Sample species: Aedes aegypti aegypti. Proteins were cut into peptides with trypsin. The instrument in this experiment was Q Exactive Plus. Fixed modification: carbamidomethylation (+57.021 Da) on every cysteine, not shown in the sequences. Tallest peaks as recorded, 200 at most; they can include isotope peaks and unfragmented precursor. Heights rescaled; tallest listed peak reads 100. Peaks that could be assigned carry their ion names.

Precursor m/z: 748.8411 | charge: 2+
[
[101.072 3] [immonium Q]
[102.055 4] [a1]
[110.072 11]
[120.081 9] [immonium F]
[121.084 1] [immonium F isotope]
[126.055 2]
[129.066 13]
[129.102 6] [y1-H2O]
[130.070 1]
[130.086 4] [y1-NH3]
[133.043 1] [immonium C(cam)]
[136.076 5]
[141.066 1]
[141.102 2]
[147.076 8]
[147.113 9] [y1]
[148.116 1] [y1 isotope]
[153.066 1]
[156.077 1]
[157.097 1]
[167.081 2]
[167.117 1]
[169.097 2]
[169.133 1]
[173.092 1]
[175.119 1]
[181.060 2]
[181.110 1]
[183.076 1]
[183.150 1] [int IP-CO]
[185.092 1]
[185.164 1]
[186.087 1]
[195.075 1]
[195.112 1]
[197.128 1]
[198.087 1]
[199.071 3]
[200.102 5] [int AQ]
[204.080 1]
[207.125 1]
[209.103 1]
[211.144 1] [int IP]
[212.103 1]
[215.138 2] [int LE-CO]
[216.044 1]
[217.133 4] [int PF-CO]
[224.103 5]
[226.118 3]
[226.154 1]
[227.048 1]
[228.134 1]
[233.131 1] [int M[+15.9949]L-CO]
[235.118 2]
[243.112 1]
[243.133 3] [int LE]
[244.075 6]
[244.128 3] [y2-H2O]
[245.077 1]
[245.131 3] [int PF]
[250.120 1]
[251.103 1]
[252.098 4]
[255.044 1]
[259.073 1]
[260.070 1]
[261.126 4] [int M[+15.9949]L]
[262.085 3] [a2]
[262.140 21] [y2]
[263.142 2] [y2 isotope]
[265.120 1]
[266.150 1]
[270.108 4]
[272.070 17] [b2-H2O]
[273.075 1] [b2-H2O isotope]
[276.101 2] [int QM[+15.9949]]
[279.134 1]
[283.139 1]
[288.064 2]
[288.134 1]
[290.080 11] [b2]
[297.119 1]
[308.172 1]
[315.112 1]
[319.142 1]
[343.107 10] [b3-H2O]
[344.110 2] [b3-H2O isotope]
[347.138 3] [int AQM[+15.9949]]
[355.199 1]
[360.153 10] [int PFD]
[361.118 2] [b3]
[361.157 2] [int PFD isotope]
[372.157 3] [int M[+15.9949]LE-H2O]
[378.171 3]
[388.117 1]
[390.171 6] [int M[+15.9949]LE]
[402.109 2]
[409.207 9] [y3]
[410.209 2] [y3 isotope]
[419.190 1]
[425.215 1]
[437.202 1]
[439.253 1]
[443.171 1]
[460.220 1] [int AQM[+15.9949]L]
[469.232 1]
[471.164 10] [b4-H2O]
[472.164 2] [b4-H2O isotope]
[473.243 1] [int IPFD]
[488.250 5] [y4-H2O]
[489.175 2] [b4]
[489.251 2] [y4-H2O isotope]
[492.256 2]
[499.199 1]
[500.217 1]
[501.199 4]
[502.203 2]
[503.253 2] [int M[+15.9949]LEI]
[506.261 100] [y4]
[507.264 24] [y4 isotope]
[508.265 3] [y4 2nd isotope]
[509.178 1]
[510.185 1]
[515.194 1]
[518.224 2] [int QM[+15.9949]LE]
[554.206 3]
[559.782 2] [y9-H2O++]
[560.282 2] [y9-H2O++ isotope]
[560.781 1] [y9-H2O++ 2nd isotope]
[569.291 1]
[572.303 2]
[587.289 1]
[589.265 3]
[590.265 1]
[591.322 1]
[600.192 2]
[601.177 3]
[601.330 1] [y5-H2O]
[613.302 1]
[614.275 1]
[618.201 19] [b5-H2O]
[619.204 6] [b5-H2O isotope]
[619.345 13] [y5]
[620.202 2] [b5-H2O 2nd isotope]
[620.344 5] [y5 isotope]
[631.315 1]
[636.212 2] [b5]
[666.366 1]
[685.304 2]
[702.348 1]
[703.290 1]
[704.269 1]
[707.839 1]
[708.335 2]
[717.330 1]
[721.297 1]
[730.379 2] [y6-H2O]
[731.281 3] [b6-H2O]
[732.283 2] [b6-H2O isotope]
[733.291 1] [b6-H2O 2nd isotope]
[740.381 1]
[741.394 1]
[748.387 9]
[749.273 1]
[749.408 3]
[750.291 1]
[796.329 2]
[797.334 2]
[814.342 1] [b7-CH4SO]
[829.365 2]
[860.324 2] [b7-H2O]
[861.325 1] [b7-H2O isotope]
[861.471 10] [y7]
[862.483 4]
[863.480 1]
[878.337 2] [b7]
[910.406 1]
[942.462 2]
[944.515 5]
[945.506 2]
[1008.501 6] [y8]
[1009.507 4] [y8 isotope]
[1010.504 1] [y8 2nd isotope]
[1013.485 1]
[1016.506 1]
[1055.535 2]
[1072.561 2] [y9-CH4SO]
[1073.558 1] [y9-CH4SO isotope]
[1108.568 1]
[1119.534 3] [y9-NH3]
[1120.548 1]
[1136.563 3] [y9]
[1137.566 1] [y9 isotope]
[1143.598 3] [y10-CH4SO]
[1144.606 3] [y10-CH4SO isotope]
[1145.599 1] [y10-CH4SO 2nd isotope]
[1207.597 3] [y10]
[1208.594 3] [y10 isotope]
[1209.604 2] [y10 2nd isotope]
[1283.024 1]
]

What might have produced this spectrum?
ECAQM[+15.9949]LEIPFDK
Probability: 99%

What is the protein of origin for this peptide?
AAEL003538-PA (AaeL_AAEL003538, Q0IG37), residues 146 to 157; the same sequence is also encoded elsewhere (other genes: 1).

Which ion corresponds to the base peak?
The identity of the m/z 506.261 peak is y4: the last 4 residues (PFDK), charge 1+.

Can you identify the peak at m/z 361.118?
m/z 361.118 represents b3, namely the first 3 residues (ECA), charge 1+.

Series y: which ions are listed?
y1, y2, y3, y4, y5, y7, y8, y9 and y10.